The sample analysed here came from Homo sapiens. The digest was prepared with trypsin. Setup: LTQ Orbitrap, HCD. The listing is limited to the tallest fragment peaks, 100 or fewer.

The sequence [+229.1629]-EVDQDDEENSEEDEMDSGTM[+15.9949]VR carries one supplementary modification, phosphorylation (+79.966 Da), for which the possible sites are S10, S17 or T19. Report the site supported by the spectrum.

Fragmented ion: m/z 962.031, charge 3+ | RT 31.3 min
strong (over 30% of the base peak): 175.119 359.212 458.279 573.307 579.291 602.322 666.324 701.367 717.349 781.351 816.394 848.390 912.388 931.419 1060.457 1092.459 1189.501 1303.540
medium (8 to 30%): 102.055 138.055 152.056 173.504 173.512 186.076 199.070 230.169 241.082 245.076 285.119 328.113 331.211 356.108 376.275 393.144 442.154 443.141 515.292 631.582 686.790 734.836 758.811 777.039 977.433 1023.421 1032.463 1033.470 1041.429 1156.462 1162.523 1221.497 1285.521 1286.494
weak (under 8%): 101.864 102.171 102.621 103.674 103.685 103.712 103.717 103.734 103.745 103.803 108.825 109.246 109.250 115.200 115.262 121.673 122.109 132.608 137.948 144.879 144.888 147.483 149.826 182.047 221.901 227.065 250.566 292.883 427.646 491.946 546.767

Evidence: y6 at 666.324, y7 at 781.351 and y8 at 912.388. Fits S10. Does not fit S17. A modification at S10 accounts for y5 at 579.291, y6 at 666.324 and y7 at 781.351, whereas one at T19 does not. It is on S10, making the peptide [+229.1629]-EVDQDDEENS[+79.9663]EEDEMDSGTM[+15.9949]VR.

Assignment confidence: 99%
Fragment matches: 175.119: y1; 579.291: y5; 666.324: y6; 781.351: y7; 912.388: y8; 1041.429: y9; 1156.462: y10; 359.212: b1; 458.279: b2; 573.307: b3; 701.367: b4; 816.394: b5; 931.419: b6; 1060.457: b7; 1189.501: b8; 1303.540: b9; 515.292: y5-CH4SO; 602.322: y6-CH4SO; 717.349: y7-CH4SO; 848.390: y8-CH4SO; 977.433: y9-CH4SO; 1023.421: y9-H2O; 1092.459: y10-CH4SO; 1221.497: y11-CH4SO; 1032.463: a7; 227.065: internal DE-H2O; 245.076: internal DE; 393.144: internal SGTM[+15.9949]; 102.055: imm. E; 230.169: cleaved tag; 1033.470: a7 M+1